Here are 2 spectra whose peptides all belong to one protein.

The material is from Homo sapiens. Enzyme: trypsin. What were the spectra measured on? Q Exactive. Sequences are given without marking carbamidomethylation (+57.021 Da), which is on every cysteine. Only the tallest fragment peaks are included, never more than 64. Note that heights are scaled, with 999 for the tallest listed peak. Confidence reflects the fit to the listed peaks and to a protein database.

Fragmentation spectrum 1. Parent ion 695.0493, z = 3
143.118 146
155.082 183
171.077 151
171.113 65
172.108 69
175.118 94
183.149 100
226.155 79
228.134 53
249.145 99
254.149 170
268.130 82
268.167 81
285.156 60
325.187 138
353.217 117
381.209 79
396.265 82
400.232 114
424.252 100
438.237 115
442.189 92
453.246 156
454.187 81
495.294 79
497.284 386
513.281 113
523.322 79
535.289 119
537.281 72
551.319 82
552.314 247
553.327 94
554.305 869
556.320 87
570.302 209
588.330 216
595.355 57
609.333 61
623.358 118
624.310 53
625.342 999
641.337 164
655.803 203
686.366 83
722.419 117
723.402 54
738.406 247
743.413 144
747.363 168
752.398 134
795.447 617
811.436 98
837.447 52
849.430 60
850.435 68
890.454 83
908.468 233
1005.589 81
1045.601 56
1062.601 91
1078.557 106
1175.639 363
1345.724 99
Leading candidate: GLPGVAGAVGEP(ox)GPLGIAGPPGAR [high]
Peak annotations: 143.118 a(2); 155.082 int(PG); 171.077 int(P(ox)G); 171.113 b(2); 175.118 y(1); 228.134 int(GVA); 249.145 y(5) 2+; 254.149 int(PGV); 268.130 int(P(ox)GP); 268.167 b(3); 285.156 int(GVAG); 325.187 b(4); 400.232 y(4); 424.252 b(5); 438.237 int(P(ox)GPLG); 453.246 int(PGVAGA); 495.294 b(6); 497.284 y(5); 537.281 y(6)-NH3; 551.319 int(P(ox)GPLGI); 552.314 b(7); 554.305 y(6); 588.330 y(13) 2+; 595.355 a(8); 623.358 b(8); 625.342 y(7); 722.419 b(9); 795.447 y(9); 908.468 b(11); 1005.589 y(11); 1062.601 y(12); 1078.557 b(13); 1175.639 y(13); 1345.724 b(16)

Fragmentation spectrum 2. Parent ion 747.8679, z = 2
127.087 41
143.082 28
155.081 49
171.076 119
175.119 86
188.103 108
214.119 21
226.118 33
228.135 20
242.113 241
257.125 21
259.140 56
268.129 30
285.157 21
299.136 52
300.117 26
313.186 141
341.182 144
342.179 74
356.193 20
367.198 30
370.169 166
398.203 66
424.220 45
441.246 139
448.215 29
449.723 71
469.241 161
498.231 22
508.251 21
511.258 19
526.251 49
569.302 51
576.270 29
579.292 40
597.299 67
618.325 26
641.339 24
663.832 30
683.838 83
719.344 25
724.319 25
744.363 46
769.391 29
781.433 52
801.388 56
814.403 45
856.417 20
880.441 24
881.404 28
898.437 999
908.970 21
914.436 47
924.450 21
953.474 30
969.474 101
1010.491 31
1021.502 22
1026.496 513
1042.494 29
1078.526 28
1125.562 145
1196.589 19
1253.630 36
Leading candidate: GAP(ox)GAVGAPGPAGATGDR [high]
Peak annotations: 127.087 int(PG-CO); 143.082 int(P(ox)G-CO); 155.081 int(PG); 171.076 int(P(ox)G); 175.119 y(1); 214.119 a(3); 226.118 int(GAP); 228.135 int(GAV); 242.113 b(3); 285.157 int(GAVG); 299.136 b(4); 341.182 int(P(ox)GAV); 342.179 a(5); 370.169 b(5); 398.203 int(P(ox)GAVG); 441.246 a(6); 448.215 y(4); 449.723 y(10) 2+; 469.241 b(6); 508.251 b(7)-H2O; 569.302 a(8); 576.270 y(6); 579.292 b(8)-H2O; 597.299 b(8); 683.838 y(16) 2+; 744.363 y(8); 801.388 y(9); 881.404 y(10)-NH3; 898.437 y(10); 969.474 y(11); 1026.496 y(12); 1125.562 y(13); 1253.630 y(15)

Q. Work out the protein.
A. Collagen alpha-2(I) chain (COL1A2, P08123).

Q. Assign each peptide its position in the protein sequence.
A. GAPGAVGAPGPAGATGDR (676-693), GLPGVAGAVGEPGPLGIAGPPGAR (883-906).

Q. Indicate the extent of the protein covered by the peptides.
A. Residues covered: 42; residues in the protein: 1366; coverage: 3%.